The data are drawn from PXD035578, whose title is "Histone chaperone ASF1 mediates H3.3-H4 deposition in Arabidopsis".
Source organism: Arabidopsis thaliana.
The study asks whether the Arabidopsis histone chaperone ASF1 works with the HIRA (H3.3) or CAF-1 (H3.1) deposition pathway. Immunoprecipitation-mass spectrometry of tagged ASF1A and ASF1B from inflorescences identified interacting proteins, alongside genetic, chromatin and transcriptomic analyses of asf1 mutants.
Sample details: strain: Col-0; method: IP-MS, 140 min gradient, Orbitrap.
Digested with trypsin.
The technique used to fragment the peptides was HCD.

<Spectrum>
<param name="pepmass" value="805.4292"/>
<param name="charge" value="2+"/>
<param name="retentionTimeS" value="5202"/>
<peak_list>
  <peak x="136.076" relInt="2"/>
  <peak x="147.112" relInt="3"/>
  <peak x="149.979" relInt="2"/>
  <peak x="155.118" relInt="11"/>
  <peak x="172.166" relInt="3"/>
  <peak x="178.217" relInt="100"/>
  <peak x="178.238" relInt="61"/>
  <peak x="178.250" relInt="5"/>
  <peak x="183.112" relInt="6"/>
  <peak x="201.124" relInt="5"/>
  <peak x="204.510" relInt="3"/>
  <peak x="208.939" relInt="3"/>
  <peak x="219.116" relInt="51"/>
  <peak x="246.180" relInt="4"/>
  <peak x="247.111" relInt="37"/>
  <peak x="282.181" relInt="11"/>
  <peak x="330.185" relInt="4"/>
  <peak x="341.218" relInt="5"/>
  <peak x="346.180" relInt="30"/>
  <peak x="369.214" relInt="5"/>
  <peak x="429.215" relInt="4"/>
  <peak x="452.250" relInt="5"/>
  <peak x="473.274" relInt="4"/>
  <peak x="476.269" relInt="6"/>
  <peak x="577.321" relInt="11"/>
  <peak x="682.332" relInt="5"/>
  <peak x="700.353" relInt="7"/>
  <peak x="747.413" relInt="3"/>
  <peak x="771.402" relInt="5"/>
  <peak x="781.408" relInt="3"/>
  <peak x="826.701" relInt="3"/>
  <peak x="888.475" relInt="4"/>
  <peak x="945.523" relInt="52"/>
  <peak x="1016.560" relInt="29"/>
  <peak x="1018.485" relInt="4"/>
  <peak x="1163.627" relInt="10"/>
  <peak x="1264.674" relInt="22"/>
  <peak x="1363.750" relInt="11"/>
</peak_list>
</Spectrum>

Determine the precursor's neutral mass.
1608.844 Da, calculated as (m/z − 1.00728) × 2.

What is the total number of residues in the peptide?
The peptide is 15 residues long.

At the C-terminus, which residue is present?
Lysine [K].

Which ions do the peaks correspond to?
945.52 -> y9; 219.12 -> a2; 247.11 -> b2; 346.18 -> b3; 1016.56 -> y10; 1264.67 -> y12; 1363.75 -> y13; 282.18 -> b3-CH4SO; 577.32 -> y5; 1163.63 -> y11; 476.27 -> y4; 183.11 -> b2-CH4SO; 369.21 -> PTGL internal; 201.12 -> VT internal; 246.18 -> y2; 429.22 -> b4-H2O; 473.27 -> y9++; 747.41 -> y7; 147.11 -> y1

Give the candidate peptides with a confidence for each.
M(+15.99)VVTFAPTGLTTEVK - 99%

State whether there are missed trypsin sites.
The peptide contains none.